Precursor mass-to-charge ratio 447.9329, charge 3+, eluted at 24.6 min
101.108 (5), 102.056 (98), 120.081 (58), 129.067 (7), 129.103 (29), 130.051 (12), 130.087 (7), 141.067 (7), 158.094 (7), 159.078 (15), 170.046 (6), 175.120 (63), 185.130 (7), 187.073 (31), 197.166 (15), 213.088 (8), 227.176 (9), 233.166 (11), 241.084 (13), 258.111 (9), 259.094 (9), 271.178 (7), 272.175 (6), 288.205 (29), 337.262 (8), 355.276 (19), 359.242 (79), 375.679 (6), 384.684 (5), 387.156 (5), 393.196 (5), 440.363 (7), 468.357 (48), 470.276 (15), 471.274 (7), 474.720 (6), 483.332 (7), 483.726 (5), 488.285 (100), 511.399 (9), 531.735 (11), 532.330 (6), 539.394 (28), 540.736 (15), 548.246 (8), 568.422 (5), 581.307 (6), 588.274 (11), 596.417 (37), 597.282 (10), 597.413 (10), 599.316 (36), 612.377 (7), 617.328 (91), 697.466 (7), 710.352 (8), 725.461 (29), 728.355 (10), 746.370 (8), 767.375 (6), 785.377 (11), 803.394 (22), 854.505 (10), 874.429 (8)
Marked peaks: {"y4": 488.29, "E immonium": 102.06, "y5": 617.33, "y3": 359.24, "y1": 175.12, "b4": 468.36, "b6": 596.42, "y5-H2O": 599.32, "internal-GE": 187.07, "b7": 725.46, "y2": 288.21, "b5": 539.39, "y7": 803.39, "b3": 355.28, "internal-GE-CO": 159.08, "y4-H2O": 470.28, "internal-EE-H2O": 241.08, "y7-H2O": 785.38, "y6-H2O": 728.36, "b8": 854.51, "internal-AGE": 258.11, "internal-LL": 227.18, "a5": 511.40, "internal-EE": 259.09, "y6": 746.37, "b3-H2O": 337.26, "y8": 874.43, "y1-NH3": 158.09, "a7": 697.47, "y2-NH3": 271.18, "internal-LA": 185.13, "internal-AG": 129.07, "a4": 440.36, "a6": 568.42, "y7-H2O 2+": 393.20, "internal-AGEE": 387.16, "a1": 101.11}
Rank 1: KLLLAGEEEALR, 99%
PTMs: none | Calculated monoisotopic mass: 1340.7664 Da | Precursor mass error: +7.8 ppm | Backbone bonds with an ion: 9 of 11 | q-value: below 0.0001 | Neutral mass: 1340.777 Da

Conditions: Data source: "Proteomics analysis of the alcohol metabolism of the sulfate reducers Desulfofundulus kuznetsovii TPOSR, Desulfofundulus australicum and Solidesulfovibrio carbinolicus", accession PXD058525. The sample: material: cells; genotype: wild type; treatment: electron donor: methanol; dose: 20 mM; medium: sulfate basal medium with cobalt and vitamin B12; time: mid-exponential phase. The proteins had been digested by trypsin. Fragmentation was carried out by HCD, with Orbitrap Exploris 480 as the instrument.